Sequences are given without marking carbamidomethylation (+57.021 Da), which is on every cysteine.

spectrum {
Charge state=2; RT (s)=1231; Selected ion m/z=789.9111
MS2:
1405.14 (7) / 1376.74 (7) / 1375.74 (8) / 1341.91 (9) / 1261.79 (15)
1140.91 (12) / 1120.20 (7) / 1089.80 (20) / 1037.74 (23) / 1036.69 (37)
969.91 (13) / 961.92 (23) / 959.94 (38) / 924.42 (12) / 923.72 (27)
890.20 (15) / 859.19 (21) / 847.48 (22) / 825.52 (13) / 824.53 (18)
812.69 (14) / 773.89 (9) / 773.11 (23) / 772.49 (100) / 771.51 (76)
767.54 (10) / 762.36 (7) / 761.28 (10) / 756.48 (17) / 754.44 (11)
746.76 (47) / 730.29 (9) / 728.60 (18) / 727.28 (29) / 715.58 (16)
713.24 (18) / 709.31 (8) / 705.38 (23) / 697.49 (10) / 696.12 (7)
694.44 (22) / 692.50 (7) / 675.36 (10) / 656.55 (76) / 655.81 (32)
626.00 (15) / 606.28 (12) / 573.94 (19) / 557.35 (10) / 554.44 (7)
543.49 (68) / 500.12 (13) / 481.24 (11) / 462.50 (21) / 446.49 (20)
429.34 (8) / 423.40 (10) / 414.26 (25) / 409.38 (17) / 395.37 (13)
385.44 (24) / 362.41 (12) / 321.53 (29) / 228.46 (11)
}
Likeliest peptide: (ac)-TAFEEFGVLPEIGK
How sure: 99%
Alternative assignments: nothing close
PTMs: acetylation on the N-terminus; Elemental formula: C74H111N15O23; Theoretical neutral mass: 1577.7977 Da; Precursor mass error: +6.3 ppm; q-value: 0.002; Protein: ATP-dependent RNA helicase (A0A8R2QYR7); Residues: 2-15; Protein's organism: Bombyx mori; Order not fixed by the main ion series: T1-F3, E11-I12, G13-K14
Identified fragments: y6 656.55, y5 543.49, y9 959.94, b9 1036.69, b8 923.72, b9 iso1 1037.74, y4 446.49, b7 824.53, y8 812.69, b3 362.41, b6 767.54, b12 1375.74, b12 iso1 1376.74

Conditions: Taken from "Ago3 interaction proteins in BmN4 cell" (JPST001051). Source organism: Bombyx mori. Recorded for this sample: strain: BmN4; material: cell lysate; extract: anti-Ago3 immunoprecipitate. Proteins were subjected to digestion with trypsin. Note that the data were acquired on LTQ Orbitrap Velos with CID fragmentation. Fragment masses are of low resolution, good to about 0.5 m/z.